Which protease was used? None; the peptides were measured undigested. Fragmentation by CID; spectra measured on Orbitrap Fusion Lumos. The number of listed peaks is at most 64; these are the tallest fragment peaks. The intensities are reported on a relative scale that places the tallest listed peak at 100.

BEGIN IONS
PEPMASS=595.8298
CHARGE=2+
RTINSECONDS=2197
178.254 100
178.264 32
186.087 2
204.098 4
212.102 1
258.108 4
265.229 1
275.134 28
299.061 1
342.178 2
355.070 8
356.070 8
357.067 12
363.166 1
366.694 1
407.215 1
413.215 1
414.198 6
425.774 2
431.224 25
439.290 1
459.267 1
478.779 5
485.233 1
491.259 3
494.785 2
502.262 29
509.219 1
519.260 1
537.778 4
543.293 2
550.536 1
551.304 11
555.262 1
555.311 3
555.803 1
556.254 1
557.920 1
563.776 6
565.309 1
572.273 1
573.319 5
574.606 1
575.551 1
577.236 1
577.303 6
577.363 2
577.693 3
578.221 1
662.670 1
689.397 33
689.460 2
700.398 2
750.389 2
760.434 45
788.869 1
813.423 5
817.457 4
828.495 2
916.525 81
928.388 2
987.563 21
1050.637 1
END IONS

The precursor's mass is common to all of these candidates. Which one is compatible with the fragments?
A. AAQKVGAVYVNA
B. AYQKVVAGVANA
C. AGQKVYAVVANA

B, i.e. AYQKVVAGVANA. Per candidate, the matched b and y ions number 3 for A, 15 for B and 6 for C.

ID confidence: almost certain, 99%
Peak assignments: 204.10 = y2, 275.13 = y3, 431.22 = y5, 502.26 = y6, 700.40 = y8, 828.50 = y9, 478.78 = y10^2, 363.17 = b3, 491.26 = b4, 689.40 = b6, 760.43 = b7, 817.46 = b8, 916.53 = b9, 987.56 = b10, 551.30 = b11^2, 186.09 = y2-H2O, 258.11 = y3-NH3, 414.20 = y5-NH3, 485.23 = y6-NH3, 342.18 = int(GVAN)